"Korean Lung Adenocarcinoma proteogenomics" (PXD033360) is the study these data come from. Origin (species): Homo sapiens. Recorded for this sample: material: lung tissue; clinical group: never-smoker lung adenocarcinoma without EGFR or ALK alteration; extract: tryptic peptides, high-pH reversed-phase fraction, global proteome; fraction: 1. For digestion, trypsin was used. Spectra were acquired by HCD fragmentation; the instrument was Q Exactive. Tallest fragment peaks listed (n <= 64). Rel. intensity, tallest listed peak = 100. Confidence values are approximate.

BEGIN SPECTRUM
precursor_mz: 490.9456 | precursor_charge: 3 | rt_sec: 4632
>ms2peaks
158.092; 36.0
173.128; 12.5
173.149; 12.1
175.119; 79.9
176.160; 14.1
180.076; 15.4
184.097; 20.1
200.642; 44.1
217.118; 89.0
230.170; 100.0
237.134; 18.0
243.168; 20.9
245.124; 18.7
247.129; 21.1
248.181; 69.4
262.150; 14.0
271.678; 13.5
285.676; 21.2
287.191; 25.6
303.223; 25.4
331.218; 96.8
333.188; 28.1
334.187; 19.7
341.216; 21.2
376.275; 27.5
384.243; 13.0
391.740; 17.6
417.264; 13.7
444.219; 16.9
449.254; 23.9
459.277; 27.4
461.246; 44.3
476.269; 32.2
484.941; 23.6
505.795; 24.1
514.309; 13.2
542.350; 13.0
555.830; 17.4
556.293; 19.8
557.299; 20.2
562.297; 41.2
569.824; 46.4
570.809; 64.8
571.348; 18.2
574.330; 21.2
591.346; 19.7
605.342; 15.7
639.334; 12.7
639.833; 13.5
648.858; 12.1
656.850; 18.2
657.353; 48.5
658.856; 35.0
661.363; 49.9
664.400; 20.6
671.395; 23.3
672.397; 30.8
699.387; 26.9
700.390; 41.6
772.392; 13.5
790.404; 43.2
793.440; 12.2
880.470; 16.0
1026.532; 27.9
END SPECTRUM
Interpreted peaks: 175.119 is y(1) +R; 262.150 is y(2) +S; 333.188 is y(3) +A; 461.246 is y(4) +Q; 574.330 is y(5) +I; 661.363 is y(6) +S; 790.404 is y(7) +E; 570.809 is y(10)^2 +PPR; 331.218 is b(1) +(tmt)-T; 341.216 is b(4)^2 +PPR; 449.254 is b(6)^2 +ES; 505.795 is b(7)^2 +I; 569.824 is b(8)^2 +Q; 605.342 is b(9)^2 +A; 648.858 is b(10)^2 +S; 158.092 is y(1)-17; 245.124 is y(2)-17; 444.219 is y(4)-17; 557.299 is y(5)-17; 772.392 is y(7)-18; 1026.532 is y(9)-17; 562.297 is y(10)-17^2; 664.400 is b(4)-17; 793.440 is b(5)-17; 880.470 is b(6)-17; 303.223 is a(1); 484.941 is precursor-18^3; 230.170 is cleaved tag
Putative IDs:
1) (tmt)-TPPRESIQASR (very high, 99%)
Mods: a TMT 6/10/11-plex tag on the N-terminus
Chemical formula: C59[13C]4H108N19[15N]O20
Theoretical neutral mass: 1469.8153 Da
Error: -0.2 ppm
Share of listed intensity explained: 52%
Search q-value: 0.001
Cleavage: one end was not made by the enzyme
Order not shown by the fragments: P2-R4